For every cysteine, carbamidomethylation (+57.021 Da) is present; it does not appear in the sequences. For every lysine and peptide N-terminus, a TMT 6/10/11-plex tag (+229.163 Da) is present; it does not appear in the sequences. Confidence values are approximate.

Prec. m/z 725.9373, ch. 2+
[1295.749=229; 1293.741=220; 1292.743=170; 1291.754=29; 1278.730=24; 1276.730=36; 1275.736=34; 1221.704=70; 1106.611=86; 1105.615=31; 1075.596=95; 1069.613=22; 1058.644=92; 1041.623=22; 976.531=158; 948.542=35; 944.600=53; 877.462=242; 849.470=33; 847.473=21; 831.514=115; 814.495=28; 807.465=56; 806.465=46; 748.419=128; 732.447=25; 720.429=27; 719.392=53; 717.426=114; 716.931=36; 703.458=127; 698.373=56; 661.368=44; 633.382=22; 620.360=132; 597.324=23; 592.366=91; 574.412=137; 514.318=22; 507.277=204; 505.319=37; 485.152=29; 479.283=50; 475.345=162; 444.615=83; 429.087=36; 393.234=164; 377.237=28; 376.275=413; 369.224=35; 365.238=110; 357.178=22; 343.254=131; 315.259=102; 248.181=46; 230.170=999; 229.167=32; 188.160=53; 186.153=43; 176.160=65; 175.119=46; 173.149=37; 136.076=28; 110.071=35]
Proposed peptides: {"YNLQEVVK": "almost certain, 99%"}
Theoretical neutral mass: 1449.8597 Da
Mass error: +0.2 ppm
Share of listed intensity explained: 64%
Cleavages seen: 7 of 7
Labelled peaks:
- y1, 376.275
- y2, 475.345
- y3, 574.412
- y4, 703.458
- y5, 831.514
- y6, 944.600
- y7, 1058.644
- b1, 393.234
- b2, 507.277
- b3, 620.360
- b4, 748.419
- b5, 877.462
- b6, 976.531
- b7, 1075.596
- y5-NH3, 814.495
- y7-NH3, 1041.623
- a1, 365.238
- a2, 479.283
- a3, 592.366
- a4, 720.429
- a5, 849.470
- a6, 948.542
- prec-H2O^2, 716.931
- prec-NH3^2, 717.426
- QEV internal, 357.178
- imm(Y), 136.076
- whole tag, 230.170

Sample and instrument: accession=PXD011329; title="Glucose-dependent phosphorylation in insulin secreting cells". Source organism: Rattus norvegicus. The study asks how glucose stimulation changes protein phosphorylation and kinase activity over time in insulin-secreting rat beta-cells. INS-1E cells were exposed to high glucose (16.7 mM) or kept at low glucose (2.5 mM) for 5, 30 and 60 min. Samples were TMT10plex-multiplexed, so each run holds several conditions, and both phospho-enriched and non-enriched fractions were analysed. Recorded for this sample: strain: INS-1E; material: cell lysate; medium: Krebs-Ringer bicarbonate HEPES buffer; multiplexed conditions: high glucose 16.7 mM and low glucose 2.5 mM at 5, 30 and 60 min. Digestion of the proteins employed trypsin. These spectra were measured on LTQ Orbitrap Elite.